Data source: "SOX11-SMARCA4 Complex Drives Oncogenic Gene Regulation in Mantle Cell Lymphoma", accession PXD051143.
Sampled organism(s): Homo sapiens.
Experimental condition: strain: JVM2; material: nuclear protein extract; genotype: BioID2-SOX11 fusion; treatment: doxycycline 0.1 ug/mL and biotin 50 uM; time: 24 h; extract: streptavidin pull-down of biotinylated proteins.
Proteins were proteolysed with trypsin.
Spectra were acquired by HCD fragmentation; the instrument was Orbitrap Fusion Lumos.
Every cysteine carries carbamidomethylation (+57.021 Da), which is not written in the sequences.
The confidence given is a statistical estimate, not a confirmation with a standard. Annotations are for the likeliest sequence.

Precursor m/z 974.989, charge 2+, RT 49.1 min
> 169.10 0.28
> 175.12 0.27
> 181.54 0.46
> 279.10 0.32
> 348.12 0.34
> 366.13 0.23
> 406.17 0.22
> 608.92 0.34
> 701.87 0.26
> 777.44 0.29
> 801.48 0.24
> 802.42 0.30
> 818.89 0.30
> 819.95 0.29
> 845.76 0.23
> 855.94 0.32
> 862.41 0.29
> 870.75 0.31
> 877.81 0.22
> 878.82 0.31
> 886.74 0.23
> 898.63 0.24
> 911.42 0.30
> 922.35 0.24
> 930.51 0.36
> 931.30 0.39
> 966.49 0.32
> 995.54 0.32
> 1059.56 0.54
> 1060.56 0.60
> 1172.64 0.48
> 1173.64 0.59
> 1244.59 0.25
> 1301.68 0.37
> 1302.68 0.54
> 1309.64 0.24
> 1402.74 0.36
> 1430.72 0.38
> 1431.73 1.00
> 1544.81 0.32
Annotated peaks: 175.12 y1 +R; 802.42 y7; 930.51 y8 +K; 1059.56 y9 +E; 1172.64 y10 +L; 1301.68 y11 +E; 1430.72 y12 +E; 406.17 b4; 1244.59 b11-NH3; 1060.56 y9 iso1; 1173.64 y10 iso1; 1302.68 y11 iso1
Proposed sequence: SGFNLEELEKNNAQSIR (confidence 99%)
Backbone bonds with an ion: 8 of 16 | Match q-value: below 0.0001 | Protein match: Guanine nucleotide-binding protein-like 3 (GNL3, Q9BVP2) | Position in protein: 425-441 | Organism: Homo sapiens | Precursor neutral mass: 1947.963 Da | Order taken from the database: S1-N4, N11-I16